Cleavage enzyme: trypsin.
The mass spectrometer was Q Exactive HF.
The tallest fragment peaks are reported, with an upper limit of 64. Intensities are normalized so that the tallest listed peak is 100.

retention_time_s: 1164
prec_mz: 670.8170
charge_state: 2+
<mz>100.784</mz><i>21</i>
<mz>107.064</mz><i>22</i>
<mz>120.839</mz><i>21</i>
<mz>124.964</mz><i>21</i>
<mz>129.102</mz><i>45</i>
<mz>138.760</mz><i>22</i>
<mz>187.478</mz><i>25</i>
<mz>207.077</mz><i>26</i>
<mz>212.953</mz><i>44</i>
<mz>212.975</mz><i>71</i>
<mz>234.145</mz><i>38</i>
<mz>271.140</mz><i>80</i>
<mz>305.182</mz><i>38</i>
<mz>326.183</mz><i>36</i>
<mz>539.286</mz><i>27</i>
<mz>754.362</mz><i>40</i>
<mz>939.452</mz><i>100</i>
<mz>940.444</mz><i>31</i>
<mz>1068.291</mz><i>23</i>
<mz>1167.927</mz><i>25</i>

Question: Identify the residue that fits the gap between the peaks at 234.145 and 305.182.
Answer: Delta = 71.037; match: alanine (A) (residue mass 71.037).

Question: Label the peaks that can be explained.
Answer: 129.102 = a2 | 234.145 = y2 | 271.140 = b3 | 305.182 = y3 | 539.286 = y5 | 939.452 = y9

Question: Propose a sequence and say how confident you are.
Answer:
* VGNMGQTNYAASK (99%)

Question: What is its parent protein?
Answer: (3R)-3-hydroxyacyl-CoA dehydrogenase (HSD17B8, A0AAF6DLJ3), residues 166 to 178.